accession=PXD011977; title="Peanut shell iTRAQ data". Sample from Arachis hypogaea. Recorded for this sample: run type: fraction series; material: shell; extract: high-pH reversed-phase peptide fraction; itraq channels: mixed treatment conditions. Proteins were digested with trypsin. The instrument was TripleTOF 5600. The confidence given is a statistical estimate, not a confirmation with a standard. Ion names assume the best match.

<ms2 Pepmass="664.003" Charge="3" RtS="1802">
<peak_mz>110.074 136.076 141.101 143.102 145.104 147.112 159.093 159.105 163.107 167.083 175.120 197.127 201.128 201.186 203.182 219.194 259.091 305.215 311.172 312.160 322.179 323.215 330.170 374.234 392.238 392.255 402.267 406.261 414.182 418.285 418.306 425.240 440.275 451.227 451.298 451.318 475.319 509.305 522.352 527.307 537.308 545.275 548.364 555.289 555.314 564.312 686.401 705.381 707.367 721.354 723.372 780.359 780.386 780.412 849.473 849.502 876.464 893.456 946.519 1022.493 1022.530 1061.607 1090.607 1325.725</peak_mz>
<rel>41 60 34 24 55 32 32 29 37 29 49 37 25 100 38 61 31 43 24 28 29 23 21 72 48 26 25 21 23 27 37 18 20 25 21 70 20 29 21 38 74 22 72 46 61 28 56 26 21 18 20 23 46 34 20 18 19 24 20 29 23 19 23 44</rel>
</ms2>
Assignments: imm(Y) 136.076, y1+ 175.120, b1+ 392.238, y3+ 451.227, a2+ 527.307, b2-H2O+ 537.308, b2+ 555.314, y4+ 564.312, y6+ 780.386, y7+ 893.456, y8+ 1022.530
Best candidate: (itraq8)-SYPSTQELDTLEFR [firm]
Formula: C81[13C]7H136N21[15N]O30
Calculated mass: 1988.9998 Da
Share of listed intensity explained: 21%
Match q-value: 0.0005
Precursor neutral mass: 1988.987 Da